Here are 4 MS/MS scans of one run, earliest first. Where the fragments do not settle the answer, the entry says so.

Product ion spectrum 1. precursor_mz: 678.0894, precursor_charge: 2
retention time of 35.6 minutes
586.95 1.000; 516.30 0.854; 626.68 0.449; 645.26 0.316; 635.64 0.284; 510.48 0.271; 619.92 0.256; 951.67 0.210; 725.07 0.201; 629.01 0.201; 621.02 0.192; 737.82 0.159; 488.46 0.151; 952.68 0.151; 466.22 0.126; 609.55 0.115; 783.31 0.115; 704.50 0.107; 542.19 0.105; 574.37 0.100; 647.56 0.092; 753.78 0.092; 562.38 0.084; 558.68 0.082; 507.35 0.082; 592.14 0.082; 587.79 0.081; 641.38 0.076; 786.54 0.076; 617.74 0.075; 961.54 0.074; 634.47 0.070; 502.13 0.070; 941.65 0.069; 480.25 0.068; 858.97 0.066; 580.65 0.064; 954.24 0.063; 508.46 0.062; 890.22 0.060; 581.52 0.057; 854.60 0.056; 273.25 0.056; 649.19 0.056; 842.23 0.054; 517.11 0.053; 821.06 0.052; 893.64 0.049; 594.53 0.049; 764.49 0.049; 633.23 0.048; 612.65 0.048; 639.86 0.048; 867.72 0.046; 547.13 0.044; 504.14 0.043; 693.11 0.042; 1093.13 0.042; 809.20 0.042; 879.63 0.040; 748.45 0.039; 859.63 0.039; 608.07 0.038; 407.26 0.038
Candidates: unknown

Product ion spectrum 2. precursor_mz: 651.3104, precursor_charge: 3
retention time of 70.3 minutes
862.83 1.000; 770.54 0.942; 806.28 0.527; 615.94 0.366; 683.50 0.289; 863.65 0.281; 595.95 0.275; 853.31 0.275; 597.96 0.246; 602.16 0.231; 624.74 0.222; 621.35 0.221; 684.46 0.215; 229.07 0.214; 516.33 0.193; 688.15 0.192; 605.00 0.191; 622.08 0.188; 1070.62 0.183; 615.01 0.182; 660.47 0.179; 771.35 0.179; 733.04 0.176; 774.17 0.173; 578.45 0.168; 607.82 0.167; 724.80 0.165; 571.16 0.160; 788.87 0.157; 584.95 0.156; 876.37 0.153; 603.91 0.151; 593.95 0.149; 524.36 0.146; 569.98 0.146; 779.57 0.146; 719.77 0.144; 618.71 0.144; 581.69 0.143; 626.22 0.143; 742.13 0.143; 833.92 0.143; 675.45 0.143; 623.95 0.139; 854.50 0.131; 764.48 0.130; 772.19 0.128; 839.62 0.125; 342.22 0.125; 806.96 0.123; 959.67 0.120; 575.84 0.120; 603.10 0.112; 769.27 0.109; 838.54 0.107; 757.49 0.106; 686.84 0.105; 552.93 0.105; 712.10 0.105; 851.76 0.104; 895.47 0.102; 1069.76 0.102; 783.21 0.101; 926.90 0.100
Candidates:
  VELAGYEDDEGGARAMLR | 0.90
Error: -0.6 ppm
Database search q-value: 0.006
Peak labels:
ion	m/z
y16²⁺	862.83
y14²⁺	770.54
y15²⁺	806.28
y11²⁺	595.95
b2	229.07
y12²⁺	660.47
y13²⁺	742.13
b3	342.22
y17²⁺	926.90

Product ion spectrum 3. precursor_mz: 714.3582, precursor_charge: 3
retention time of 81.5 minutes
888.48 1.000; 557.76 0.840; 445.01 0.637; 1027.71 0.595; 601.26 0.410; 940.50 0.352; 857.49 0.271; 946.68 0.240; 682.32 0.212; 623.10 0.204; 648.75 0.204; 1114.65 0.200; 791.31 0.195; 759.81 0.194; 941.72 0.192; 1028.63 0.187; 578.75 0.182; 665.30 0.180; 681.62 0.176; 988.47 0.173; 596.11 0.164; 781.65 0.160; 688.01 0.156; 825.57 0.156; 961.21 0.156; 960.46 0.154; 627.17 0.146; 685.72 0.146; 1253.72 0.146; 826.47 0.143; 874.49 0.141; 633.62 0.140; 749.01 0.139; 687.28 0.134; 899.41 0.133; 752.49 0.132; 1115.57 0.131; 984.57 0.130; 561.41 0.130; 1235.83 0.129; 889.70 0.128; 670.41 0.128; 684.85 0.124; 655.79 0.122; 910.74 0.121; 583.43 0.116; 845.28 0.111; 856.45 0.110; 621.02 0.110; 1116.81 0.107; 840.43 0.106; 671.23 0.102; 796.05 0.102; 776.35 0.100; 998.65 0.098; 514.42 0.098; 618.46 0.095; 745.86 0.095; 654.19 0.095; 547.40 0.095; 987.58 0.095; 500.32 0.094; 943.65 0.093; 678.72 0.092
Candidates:
  LREALEIDSPEPDDGMVVR | 0.90
Error: +2.7 ppm
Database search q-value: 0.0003
Peak labels:
ion	m/z
y8	888.48
y10²⁺	557.76
y8²⁺	445.01
b9	1027.71
y11²⁺	601.26
b8	940.50
y10	1114.65
y7 or b14²⁺	791.31
b9 iso1	1028.63
b7	825.57
b11	1253.72
y10 iso1	1115.57
y5	561.41
b5	583.43
b9²⁺	514.42

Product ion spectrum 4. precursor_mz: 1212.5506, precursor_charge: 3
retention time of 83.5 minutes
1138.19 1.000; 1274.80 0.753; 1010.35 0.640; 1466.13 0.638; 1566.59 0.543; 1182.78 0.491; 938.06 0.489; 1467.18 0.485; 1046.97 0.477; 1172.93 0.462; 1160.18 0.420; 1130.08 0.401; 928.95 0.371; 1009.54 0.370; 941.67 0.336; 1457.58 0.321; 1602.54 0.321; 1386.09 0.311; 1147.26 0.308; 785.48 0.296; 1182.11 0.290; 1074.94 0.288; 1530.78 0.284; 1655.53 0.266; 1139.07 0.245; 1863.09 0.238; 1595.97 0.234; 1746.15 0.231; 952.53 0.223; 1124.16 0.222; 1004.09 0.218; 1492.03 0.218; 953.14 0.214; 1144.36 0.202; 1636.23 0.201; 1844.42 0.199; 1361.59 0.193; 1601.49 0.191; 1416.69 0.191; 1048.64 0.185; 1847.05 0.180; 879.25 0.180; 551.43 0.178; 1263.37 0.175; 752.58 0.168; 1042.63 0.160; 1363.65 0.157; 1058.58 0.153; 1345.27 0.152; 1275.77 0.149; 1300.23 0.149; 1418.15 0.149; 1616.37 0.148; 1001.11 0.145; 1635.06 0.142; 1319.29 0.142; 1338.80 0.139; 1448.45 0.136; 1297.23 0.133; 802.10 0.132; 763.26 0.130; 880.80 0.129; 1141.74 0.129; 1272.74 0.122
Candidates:
  ATVPGAKPLHEEESEGAAELEESPADDAVEAADETA | 0.60
  ISDKVLFGSDYPMVAPDDWLDDFENLDFDEK | 0.15
Peak labels, taking the likeliest candidate:
ion	m/z
b22²⁺	1138.19
y13	1274.80
b29²⁺	1466.13
y28²⁺	1457.58
b19²⁺	952.53
y14	1361.59
b32²⁺	1601.49
b11²⁺	551.43
y13 iso1	1275.77

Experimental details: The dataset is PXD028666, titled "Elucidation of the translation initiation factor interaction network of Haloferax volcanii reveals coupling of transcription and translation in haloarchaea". The sample under study is from Haloferax volcanii. Sample details: material: cytoplasmic extract, nickel affinity eluate; extract: His6-tag co-affinity isolation, tryptic digest. The proteins had been digested by trypsin. Instrument and fragmentation method: LTQ Orbitrap Velos, CID. Fragments were measured at unit resolution, so match them within 0.5 m/z.